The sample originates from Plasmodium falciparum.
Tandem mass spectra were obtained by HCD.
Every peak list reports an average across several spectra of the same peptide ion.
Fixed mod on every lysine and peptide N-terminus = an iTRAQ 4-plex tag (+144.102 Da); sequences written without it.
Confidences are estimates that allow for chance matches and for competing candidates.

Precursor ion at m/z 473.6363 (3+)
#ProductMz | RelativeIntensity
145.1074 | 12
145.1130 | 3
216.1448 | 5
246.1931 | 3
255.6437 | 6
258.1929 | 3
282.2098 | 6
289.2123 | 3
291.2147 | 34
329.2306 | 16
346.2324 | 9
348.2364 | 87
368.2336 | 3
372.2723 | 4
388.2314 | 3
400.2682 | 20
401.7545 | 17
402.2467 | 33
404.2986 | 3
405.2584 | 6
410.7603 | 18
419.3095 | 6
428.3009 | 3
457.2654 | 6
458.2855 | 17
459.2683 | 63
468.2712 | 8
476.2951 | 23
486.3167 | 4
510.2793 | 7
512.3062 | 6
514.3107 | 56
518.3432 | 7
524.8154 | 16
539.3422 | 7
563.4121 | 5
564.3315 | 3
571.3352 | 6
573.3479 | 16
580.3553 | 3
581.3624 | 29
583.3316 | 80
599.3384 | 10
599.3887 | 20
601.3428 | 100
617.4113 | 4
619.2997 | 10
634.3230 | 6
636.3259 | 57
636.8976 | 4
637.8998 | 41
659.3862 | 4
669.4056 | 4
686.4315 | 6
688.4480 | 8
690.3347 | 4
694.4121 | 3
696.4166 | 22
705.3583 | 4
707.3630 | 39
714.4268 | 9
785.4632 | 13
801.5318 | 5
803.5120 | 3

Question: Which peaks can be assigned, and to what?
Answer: y1 +K (291.21); y2 +K (563.41); y2^2+ (282.21); y4^2+ +QE (410.76); y5^2+ +D (468.27); y6^2+ +L (524.82); y7^2+ +L (581.36); b1 +I (258.19); b4 +LLD (599.39); y4-18^2+ (401.75); y4-17^2+ (402.25); y5-18^2+ (459.27); whole tag (145.11)

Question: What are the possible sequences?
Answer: ILLDQEKK [0.99]

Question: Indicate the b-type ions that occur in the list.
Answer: b1 and b4.

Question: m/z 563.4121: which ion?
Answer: Peak at m/z 563.4121, assigned y2: the last 2 residues (KK), charge 1+.

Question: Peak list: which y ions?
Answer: y1, y2, y4, y5, y6 and y7.